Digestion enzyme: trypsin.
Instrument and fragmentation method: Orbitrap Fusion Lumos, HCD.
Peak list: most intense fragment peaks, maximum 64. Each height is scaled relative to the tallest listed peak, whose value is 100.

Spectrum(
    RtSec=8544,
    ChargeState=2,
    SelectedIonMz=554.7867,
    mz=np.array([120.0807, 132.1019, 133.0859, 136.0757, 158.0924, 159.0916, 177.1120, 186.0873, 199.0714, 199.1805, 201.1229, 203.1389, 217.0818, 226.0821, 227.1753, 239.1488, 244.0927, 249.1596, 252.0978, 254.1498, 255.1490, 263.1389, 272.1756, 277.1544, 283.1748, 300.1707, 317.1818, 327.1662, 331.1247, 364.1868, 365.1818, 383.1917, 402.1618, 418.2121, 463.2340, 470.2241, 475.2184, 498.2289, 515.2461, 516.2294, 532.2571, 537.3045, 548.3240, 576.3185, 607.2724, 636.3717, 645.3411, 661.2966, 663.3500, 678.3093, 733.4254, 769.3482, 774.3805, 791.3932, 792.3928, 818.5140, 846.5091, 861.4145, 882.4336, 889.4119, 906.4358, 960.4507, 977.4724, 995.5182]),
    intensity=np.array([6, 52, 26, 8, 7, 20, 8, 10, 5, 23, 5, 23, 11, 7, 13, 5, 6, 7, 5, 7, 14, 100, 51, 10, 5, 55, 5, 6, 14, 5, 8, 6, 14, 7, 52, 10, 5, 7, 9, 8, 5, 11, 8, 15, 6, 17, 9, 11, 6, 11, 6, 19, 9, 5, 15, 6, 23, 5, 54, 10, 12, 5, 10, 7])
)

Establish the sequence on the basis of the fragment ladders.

Precursor m/z = 554.7867, charge = 2+, neutral mass = 1107.559 Da.

From the C-terminus, the y series, with water plus one proton (19.018) as its origin:
y1 132.1019: +113.0841 = L/I
y2 203.1389: +71.0370 = A
y3 317.1818: +114.0429 = N
Gap between the last y ion and the whole peptide (MH+): 791.38 = residues left unassigned

The b-ion series, read from the N-terminus, with a start of 1.007 (one proton):
b2 300.1707: +299.1634 = a mass that would fit L/I + W
b3 463.2340: +163.0633 = Y
b4 576.3185: +113.0845 = L/I
b5 663.3500: +87.0315 = S
b6 792.3928: +129.0428 = E
b7 906.4358: +114.0430 = N
b8 977.4724: +71.0366 = A
Mass difference, last b ion to MH+ minus H2O: 113.08 = L/I

Reading, N- to C-terminus: [299.1634 Da]YLSENAL (unresolved stretches are given as masses). Any L could be I.

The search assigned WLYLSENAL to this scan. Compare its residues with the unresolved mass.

299.1634: WL, 299.163 by calculation
Peptide mass: 1107.560 Da (calculated).

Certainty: 99%
Explained peaks: y1 = 132.1019, Y immonium = 136.0757, int. NA-CO = 158.0924, W immonium = 159.0916, int. NA = 186.0873, int. SE-H2O = 199.0714, int. LS = 201.1229, y2 = 203.1389, int. SE = 217.0818, int. EN-H2O = 226.0821, int. EN = 244.0927, int. LY-CO = 249.1596, a2 = 272.1756, int. LY = 277.1544, b2 = 300.1707, y3 = 317.1818, int. SEN = 331.1247, int. YLS = 364.1868, int. SENA = 402.1618, b3 = 463.2340, y5-H2O = 515.2461, y5-NH3 = 516.2294, a4 = 548.3240, b4 = 576.3185, b5-H2O = 645.3411, b5 = 663.3500, b6-H2O = 774.3805, y7-H2O = 791.3932, b6 = 792.3928, b7-NH3 = 889.4119, b7 = 906.4358, b8-NH3 = 960.4507, b8 = 977.4724